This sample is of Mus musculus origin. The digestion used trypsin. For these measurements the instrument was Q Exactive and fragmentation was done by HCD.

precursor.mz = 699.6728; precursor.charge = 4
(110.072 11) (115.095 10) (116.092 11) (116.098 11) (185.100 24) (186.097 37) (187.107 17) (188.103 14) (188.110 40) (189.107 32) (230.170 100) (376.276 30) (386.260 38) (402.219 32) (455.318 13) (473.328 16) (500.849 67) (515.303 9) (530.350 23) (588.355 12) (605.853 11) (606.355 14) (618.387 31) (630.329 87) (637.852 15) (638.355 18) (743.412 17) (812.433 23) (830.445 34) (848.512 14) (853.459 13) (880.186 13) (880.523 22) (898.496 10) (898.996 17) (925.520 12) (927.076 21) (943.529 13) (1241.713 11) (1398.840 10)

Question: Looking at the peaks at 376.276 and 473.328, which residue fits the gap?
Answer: A difference of 97.052 is observed; it matches proline (P), residue mass 97.053.

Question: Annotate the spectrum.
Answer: [(376.276, "y1 +K(+229.16)"), (473.328, "y2 +P"), (530.350, "y3 +G"), (500.849, "y5²⁺ +LK(+229.16)"), (1398.840, "y9"), (927.076, "y11²⁺ +PK(+229.16)"), (618.387, "y11³⁺"), (402.219, "b2 +(+229.16)-GD"), (515.303, "b3 +L"), (630.329, "b4 +D"), (743.412, "b5 +I"), (830.445, "b6 +S"), (943.529, "b7 +I"), (898.496, "b13²⁺"), (455.318, "y2-H2O"), (812.433, "b6-H2O"), (925.520, "b7-H2O"), (853.459, "internal PK(+229.16)PEGD"), (230.170, "cleaved tag"), (898.996, "b13²⁺+i")]

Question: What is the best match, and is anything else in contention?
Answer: (+229.16)-GDLDISIPK(+229.16)PEGDLK(+229.16)GPK(+229.16)
Confidence in the match: 0.99

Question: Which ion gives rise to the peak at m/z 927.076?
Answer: The annotation at m/z 927.076 is y11²⁺, which stands for the last 11 residues (PKPEGDLKGPK), charge 2+.

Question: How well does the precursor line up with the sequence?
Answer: Expected m/z 699.6727; deviation +0.2 ppm.

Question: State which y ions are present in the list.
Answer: y1, y2, y3, y5, y9 and y11.

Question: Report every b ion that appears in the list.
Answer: b2, b3, b4, b5, b6, b7 and b13.